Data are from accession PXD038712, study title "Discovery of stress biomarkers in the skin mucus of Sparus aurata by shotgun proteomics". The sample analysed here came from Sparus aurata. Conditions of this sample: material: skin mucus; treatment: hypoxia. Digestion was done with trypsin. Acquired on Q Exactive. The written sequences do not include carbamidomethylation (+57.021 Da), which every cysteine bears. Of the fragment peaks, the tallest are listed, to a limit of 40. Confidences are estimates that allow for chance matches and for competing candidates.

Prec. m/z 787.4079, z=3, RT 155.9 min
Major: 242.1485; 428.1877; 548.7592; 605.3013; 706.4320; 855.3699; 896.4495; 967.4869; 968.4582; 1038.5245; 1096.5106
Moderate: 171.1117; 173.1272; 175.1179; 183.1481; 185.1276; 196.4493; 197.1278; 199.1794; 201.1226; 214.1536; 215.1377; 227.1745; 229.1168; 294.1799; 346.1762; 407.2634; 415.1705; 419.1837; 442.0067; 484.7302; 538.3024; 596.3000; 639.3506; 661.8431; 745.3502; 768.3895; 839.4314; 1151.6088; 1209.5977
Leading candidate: NYHPNTQIQILAAGAETMLFK (secure, 99%)
PTMs: none | Monoisotopic mass: 2359.1995 Da | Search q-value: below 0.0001 | Precursor neutral mass: 2359.202 Da | Order not shown by the fragments: N1-H3, P4-Q7, F20-K21
Ions assigned: 185.1276 = int(LA), 199.1794 = int(IL-CO), 214.1536 = int(QI-CO), 227.1745 = int(IL), 242.1485 = int(QI), 294.1799 = y2, 346.1762 = int(TML), 407.2634 = y3, 415.1705 = b3, 419.1837 = b7-H2O 2+, 428.1877 = b7 2+, 484.7302 = b8 2+, 538.3024 = y4, 548.7592 = b9 2+, 596.3000 = b10-H2O 2+, 605.3013 = b10 2+, 639.3506 = y5, 661.8431 = b11 2+, 768.3895 = y6, 839.4314 = y7, 855.3699 = b7, 896.4495 = y8, 967.4869 = y9, 968.4582 = b8, 1038.5245 = y10, 1096.5106 = b9, 1151.6088 = y11, 1209.5977 = b10